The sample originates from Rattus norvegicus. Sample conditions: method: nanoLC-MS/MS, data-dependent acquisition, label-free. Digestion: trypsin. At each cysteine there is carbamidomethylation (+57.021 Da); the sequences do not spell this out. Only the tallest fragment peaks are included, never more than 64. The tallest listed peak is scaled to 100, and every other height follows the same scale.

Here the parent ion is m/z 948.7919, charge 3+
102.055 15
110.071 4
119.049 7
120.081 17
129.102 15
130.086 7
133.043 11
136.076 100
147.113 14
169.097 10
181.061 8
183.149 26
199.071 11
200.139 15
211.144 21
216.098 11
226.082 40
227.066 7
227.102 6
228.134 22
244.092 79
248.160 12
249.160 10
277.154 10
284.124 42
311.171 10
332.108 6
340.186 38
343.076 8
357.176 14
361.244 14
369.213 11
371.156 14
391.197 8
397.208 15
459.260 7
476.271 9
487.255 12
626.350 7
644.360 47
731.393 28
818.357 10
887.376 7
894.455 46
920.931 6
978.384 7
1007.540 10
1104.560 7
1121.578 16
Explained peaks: y1 +K 147.113, y2 +T 248.160, y3 +L 361.244, y4 +D 476.271, y6 +PA 644.360, y7 +S 731.393, y8 +Y 894.455, y9 +I 1007.540, y10 +N 1121.578, b2 +EN 244.092, b3 +I 357.176, y1-18 129.102, y1-17 130.086, y6-18 626.350, y10-17 1104.560, b2-18 226.082, b2-17 227.066, a1 102.055, a2 216.098, internal PA 169.097, internal IP-28 183.149, internal NI-28 200.139, internal IP 211.144, internal NI 228.134, internal LY-28 249.160, internal LY 277.154, internal PAD 284.124, internal SED 332.108, internal PLE 340.186, internal SPAD 371.156, internal YLN 391.197, internal PADL 397.208, internal PLEF 487.255, immonium F 120.081, immonium C(cam) 133.043, immonium Y 136.076
Top candidate: ENIPLEFSEDCLYLNIYSPADLTK (90%)
Elemental formula: C128H194N28O43S
Calculated monoisotopic mass: 2843.3575 Da
Share of listed intensity explained: 88%
Cleavages seen: 11 of 23
Observed mass: 2843.354 Da
Residues whose order the peaks leave open: E1-N2, P4-L14, P19-A20